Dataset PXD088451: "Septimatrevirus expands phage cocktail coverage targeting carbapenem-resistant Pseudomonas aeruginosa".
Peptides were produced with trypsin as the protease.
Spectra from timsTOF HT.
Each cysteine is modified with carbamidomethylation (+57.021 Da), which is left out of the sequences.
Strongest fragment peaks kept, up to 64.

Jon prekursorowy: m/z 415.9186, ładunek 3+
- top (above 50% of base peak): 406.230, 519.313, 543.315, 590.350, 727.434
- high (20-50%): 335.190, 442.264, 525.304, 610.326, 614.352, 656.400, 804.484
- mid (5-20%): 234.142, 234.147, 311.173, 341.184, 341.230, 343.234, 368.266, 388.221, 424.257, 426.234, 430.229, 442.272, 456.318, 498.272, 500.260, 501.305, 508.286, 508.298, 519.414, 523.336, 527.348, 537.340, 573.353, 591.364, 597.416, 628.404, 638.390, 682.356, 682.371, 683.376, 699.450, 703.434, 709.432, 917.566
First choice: AEKITLALATSK
P(correct): 0.99
Also possible: none found
Monoisotopic mass: 1244.7340 Da
Mass error: -0.0 ppm
Explained intensity: 77%
Backbone bonds with an ion: 9 of 11
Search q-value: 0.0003
Source protein: Capsid and scaffold protein (A0A6M4B771)
Residues: 258-269
Order not fixed by the main ion series: A1-E2, S11-K12
Peaks accounted for:
y2 234.142
b3-H2O 311.173
y3 335.190
int. KIT 343.234
y4-H2O 388.221
y4 406.230
b4-H2O 424.257
b4 442.264
int. KITL 456.318
y5-H2O 501.305
y5 519.313
y10 2+ 523.336
b5-H2O 525.304
b5 543.315
y6 590.350
a6 628.404
b6-H2O 638.390
b6 656.400
y7 703.434
b7-H2O 709.432
b7 727.434
y8 804.484
y9 917.566